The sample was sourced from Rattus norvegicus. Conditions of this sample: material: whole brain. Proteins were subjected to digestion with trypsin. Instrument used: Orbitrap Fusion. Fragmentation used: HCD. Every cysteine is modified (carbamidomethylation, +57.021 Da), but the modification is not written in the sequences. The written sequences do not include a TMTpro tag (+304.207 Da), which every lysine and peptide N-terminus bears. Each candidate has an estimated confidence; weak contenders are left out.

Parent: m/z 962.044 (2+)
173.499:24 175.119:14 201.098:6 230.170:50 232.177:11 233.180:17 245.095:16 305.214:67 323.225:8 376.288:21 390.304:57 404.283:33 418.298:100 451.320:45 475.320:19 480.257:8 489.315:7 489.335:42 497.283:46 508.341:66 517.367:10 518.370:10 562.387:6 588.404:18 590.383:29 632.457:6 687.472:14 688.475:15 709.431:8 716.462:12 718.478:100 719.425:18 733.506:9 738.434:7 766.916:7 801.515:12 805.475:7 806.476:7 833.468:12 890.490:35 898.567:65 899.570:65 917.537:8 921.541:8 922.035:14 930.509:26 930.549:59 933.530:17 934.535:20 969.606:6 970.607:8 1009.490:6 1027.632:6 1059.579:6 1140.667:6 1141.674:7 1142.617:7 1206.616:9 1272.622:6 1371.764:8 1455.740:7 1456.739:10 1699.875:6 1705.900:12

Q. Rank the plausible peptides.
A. IATENGAPM[Oxidation]PLGK - firm, 99%

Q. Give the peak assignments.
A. 718.478 (y(4)); 418.298 (b(1)); 305.214 (intact tag); 508.341 (y(2)); 899.570 (y(6)-64 13C); 898.567 (y(6)-64); 390.304 (a(1)); 451.320 (y(1)); 489.335 (b(2)); 890.490 (b(6)); 590.383 (b(3)); 719.425 (b(4)); 833.468 (b(5)); 801.515 (y(5)-64); 1456.739 (b(12)-17 13C); 1455.740 (b(12)-17); 1141.674 (y(9)-64 13C); 806.476 (a(5) 13C); 805.475 (a(5)); 969.606 (y(7)-64); 562.387 (a(3)); 1140.667 (y(9)-64)

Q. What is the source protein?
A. Synaptic vesicle 2-related protein (Svop, Q9Z2I7), residues 281 to 293.

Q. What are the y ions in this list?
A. y1, y2 and y4.